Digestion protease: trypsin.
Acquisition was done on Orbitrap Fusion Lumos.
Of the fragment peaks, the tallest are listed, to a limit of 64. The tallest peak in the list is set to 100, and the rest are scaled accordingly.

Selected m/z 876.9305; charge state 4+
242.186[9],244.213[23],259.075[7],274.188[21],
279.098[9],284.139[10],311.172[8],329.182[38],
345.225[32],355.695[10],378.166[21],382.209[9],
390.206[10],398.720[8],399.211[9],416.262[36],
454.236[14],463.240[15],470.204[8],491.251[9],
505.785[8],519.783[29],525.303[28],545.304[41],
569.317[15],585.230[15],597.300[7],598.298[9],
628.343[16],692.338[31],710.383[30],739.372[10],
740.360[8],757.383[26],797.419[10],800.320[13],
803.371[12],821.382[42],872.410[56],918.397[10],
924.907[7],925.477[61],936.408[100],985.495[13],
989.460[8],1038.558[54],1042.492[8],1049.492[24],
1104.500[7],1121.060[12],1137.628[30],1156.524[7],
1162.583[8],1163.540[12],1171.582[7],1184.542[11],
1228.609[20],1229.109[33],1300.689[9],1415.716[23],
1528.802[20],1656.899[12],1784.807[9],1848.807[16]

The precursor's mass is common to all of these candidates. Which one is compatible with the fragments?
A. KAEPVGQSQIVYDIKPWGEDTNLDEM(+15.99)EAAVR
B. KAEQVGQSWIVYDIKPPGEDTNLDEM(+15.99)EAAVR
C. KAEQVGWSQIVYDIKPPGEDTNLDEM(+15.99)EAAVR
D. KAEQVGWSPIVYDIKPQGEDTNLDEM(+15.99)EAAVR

A, that is, KAEPVGQSQIVYDIKPWGEDTNLDEM(+15.99)EAAVR.

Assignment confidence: 99%
Matched peaks:
y8 936.408
b9 925.477
y8-CH4SO 872.410
b10 1038.558
y7 821.382
y5 545.304
b3 329.182
y4 416.262
b22^2 M+1 1229.109
y3 345.225
y6 692.338
b11 1137.628
b7 710.383
b10^2 519.783
b5 525.303
y7-CH4SO 757.383
y9 1049.492
b13 1415.716
internal VYD 378.166
y2 274.188
b14 1528.802
b22^2 1228.609
y6-CH4SO 628.343
y16 1848.807
internal PWGED 585.230
b9^2 463.240
b11^2 569.317
b9-H2O^2 454.236
y9-CH4SO 985.495
b20^2 1121.060
y7-H2O 803.371
b15 1656.899
y10 1163.540
y20^2 1184.542
b8 797.419
internal PW 284.139
b7^2 355.695
y8-H2O 918.397
b8-H2O^2 390.206
internal YD 279.098
internal IVYD 491.251
internal PVGQ 382.209
b12 1300.689
internal IK 242.186
y16-CH4SO 1784.807
b8^2 399.211
b3-H2O 311.172
internal PWGE 470.204
b21-H2O^2 1162.583
y16^2 924.907
internal PVGQSQ 597.300
b21^2 1171.582